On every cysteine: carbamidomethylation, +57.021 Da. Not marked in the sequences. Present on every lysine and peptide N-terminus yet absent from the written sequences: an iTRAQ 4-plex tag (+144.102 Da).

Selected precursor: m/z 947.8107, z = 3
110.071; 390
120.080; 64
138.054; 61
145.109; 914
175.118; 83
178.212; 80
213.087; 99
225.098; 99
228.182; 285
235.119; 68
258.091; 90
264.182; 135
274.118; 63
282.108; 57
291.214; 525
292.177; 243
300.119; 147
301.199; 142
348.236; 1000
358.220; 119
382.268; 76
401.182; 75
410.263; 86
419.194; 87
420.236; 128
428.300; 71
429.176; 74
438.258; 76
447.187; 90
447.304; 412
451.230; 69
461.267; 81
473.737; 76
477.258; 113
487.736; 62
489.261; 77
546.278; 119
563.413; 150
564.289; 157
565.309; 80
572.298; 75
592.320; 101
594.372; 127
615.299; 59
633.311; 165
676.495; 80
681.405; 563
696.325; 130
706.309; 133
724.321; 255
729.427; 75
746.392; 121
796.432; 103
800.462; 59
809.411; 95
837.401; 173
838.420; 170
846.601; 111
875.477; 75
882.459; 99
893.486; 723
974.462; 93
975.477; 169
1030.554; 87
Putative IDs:
- FQGSCLHSWEYKHPDSFVGK (99%)
Formula: C122[13C]9H189N32[15N]3O34S | Theoretical neutral mass: 2840.4070 Da | Explained intensity: 72% | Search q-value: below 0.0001 | Precursor neutral mass: 2840.410 Da
Ions assigned: 291.214 is y1; 348.236 is y2; 447.304 is y3; 594.372 is y4; 681.405 is y5; 796.432 is y6; 893.486 is y7; 292.177 is b1; 420.236 is b2; 477.258 is b3; 564.289 is b4; 724.321 is b5; 837.401 is b6; 974.462 is b7; 487.736 is b7++; 875.477 is y7-H2O; 882.459 is y12-NH3++; 546.278 is b4-H2O; 706.309 is b5-H2O; 264.182 is a1; 696.325 is a5; 809.411 is a6; 213.087 is int(PD); 225.098 is int(HS); 235.119 is int(HP); 274.118 is int(SW); 282.108 is int(PDS-H2O); 300.119 is int(PDS); 382.268 is int(KH-CO); 410.263 is int(KH); 447.187 is int(PDSF); 565.309 is int(EYK); 110.071 is imm. H; 120.080 is imm. F; 145.109 is whole tag

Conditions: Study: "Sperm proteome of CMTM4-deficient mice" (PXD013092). The sample originates from Mus musculus. The sample: material: sperm; itraq mix: Cmtm4 knockout and wild type. Proteolysis was carried out with trypsin. The data come from Q Exactive.